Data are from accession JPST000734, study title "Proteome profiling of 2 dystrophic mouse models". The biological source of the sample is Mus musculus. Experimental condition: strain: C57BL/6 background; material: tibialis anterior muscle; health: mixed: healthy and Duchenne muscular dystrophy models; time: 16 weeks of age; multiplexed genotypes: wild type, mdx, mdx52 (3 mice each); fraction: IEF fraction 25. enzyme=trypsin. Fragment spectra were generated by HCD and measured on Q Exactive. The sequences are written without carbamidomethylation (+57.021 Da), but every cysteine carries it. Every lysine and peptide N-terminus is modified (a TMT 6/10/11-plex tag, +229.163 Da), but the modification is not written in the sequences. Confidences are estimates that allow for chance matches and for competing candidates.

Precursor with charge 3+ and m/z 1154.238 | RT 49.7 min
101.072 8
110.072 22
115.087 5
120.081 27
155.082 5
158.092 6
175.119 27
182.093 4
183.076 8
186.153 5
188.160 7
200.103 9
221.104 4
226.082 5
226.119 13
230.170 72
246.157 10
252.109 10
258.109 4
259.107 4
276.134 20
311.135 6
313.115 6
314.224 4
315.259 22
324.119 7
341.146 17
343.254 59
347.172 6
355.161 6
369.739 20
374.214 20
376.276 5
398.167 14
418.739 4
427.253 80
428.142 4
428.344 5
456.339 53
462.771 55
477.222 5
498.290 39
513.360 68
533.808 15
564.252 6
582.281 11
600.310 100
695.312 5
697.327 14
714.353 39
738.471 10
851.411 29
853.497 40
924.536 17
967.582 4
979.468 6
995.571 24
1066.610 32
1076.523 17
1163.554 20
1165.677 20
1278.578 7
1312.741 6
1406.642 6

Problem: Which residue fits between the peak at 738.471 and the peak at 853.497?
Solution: The step is 115.026; asparagine (N) with deamidation has residue mass 115.027 and matches it.

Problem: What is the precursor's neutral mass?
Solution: The neutral mass is 3459.692 Da, from (m/z − 1.00728) × 3.

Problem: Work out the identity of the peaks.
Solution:
- y1, 175.119
- y2, 246.157
- y3, 374.214
- y5, 600.310
- y6, 714.353
- y7, 851.411
- y8, 979.468
- y9, 1076.523
- y10, 1163.554
- y10(2+), 582.281
- y11, 1278.578
- y12, 1406.642
- b1, 343.254
- b2, 456.339
- b3, 513.360
- b5, 738.471
- b6, 853.497
- b7, 924.536
- b8, 995.571
- b9, 1066.610
- b10, 1165.677
- b11, 1312.741
- y1-NH3, 158.092
- y6-NH3, 697.327
- y12-NH3(2+), 695.312
- a1, 315.259
- a2, 428.344
- a8, 967.582
- int. GP, 155.082
- int. QA, 200.103
- int. PQ, 226.119
- int. HN, 252.109
- int. EQ, 258.109
- int. FQ, 276.134
- int. PQN(deam), 341.146
- int. FQA, 347.172
- int. PEQ, 355.161
- int. GPQN(deam), 398.167
- int. PQHN, 477.222
- immonium Q, 101.072
- immonium H, 110.072
- immonium F, 120.081
- whole tag, 230.170

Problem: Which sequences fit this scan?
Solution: LLGPQN(deam)AAAVFQAQNSDVQDSPQHNPEQAR
P(correct): 99%